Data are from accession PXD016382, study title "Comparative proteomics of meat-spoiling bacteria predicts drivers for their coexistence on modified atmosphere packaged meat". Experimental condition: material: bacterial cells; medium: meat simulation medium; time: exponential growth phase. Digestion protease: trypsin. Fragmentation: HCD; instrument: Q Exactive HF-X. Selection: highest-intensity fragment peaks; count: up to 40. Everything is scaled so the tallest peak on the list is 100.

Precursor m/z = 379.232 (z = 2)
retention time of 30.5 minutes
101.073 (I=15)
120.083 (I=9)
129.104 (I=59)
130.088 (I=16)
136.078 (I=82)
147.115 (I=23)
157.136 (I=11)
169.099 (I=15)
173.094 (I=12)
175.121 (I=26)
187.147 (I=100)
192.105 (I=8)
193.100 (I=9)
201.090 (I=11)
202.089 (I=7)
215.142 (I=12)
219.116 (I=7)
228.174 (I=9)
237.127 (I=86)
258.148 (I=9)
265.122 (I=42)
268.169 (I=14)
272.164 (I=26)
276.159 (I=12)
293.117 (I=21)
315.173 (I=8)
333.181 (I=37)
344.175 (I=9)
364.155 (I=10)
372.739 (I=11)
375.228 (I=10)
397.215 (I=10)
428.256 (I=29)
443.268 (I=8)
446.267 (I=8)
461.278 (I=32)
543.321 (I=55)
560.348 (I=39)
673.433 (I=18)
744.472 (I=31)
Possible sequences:
1) TIPAVEK (0.99)
Mods: none; Formula: C34H60N8O11; Calculated mass: 756.4382 Da; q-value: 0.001; Source protein: ABC transporter substrate-binding protein (RAK27_10625, A0AAW9JRJ4); Residues: 277-283
Assigned peaks:
y(1)-H2O 129.104
y(1)-NH3 130.088
y(1) 147.115
a(2) 187.147
b(2) 215.142
y(2)-H2O 258.148
int(PAV) 268.169
y(5)^2 272.164
y(2) 276.159
y(3) 375.228
int(PAVE) 397.215
y(4)-H2O 428.256
y(4) 446.267
y(5) 543.321
Likely co-fragmented peptide: TYEAIVKGEK/3 at m/z 379.88, with b(2) 265.122, y(3) 333.181, y(4) 461.278, y(5) 560.348, y(6) 673.433, y(7) 744.472